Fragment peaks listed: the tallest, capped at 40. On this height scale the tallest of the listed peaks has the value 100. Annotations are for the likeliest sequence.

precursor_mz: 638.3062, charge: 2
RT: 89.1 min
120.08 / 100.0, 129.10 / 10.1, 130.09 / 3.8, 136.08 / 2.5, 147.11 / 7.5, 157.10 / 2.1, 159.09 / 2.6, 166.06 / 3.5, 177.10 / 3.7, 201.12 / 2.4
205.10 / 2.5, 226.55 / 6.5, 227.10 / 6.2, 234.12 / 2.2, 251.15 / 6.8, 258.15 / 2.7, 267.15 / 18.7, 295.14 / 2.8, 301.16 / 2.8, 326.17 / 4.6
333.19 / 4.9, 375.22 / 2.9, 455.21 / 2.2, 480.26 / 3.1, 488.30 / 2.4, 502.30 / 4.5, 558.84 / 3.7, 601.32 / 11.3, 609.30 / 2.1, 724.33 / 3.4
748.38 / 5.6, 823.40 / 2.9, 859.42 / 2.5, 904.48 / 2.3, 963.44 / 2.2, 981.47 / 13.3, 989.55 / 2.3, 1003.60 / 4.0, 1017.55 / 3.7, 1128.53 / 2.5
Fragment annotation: 147.11: y(1) +K, 333.19: y(2) +W, 480.26: y(3) +F, 609.30: y(4) +E, 724.33: y(5) +D, 823.40: y(6) +V, 981.47: y(8) +GT, 1128.53: y(9) +F, 295.14: b(2) +FF, 129.10: y(1)-H2O, 130.09: y(1)-NH3, 267.15: a(2), 177.10: int. FG-CO, 201.12: int. TV, 205.10: int. FG, 258.15: int. GTV, 120.08: F immonium, 159.09: W immonium
Suggested sequence: FFGTVDEFWK
P(correct): 99%
Chemical formula: C64H82N12O16
Theoretical neutral mass: 1274.5972 Da
Share of listed intensity explained: 69%
Backbone bonds with an ion: 8 of 9
Source protein: ABC-type multidrug transport system, ATPase component (Ferpe_1610, H9UDS6)
Organism: Fervidobacterium pennivorans
Order taken from the database: G3-T4

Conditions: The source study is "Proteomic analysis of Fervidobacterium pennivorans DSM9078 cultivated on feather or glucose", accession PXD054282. The biological material was derived from Fervidobacterium pennivorans DSM 9078. Sample conditions: strain: DSM 9078; genome: CP003260. Digestion protease: trypsin. Acquired on Orbitrap Exploris 480.